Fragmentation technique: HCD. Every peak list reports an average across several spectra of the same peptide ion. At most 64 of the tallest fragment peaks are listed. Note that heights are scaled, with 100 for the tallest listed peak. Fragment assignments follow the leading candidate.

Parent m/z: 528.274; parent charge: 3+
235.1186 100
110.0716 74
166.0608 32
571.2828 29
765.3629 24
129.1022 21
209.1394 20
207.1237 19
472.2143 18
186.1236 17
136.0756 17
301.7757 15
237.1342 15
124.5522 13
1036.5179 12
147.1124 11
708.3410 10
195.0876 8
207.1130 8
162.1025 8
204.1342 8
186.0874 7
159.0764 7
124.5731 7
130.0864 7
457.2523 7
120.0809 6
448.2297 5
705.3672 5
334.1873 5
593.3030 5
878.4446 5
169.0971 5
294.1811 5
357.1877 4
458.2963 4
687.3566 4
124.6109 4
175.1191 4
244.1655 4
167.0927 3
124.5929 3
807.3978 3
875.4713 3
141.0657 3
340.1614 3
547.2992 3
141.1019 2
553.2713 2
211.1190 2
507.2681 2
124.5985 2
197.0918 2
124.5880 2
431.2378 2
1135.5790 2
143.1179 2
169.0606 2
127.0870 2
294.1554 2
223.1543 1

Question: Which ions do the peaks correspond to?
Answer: 147.1124 (y1 +K); 204.1342 (y2 +G); 357.1877 (y3 +H[Oxidation]); 472.2143 (y4 +D); 571.2828 (y5 +V); 708.3410 (y6 +H); 765.3629 (y7 +G); 878.4446 (y8 +I); 1036.5179 (y10 +GT); 1135.5790 (y11 +V); 235.1186 (b2 +PH); 334.1873 (b3 +V); 448.2297 (b4 +N); 547.2992 (b5 +V); 705.3672 (b7 +GT); 875.4713 (b9 +IG); 129.1022 (y1-H2O); 130.0864 (y1-NH3); 186.1236 (y2-H2O); 340.1614 (y3-NH3); 553.2713 (y5-H2O); 687.3566 (b7-H2O); 207.1237 (a2); 141.0657 (internal GT-H2O); 159.0764 (internal GT); 167.0927 (internal GH-CO); 195.0876 (internal GH); 209.1394 (internal HV-CO); 237.1342 (internal HV); 294.1554 (internal GHV); 110.0716 (imm(H))

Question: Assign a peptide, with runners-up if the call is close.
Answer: PHVNVGTIGHVDH[Oxidation]GK - near certain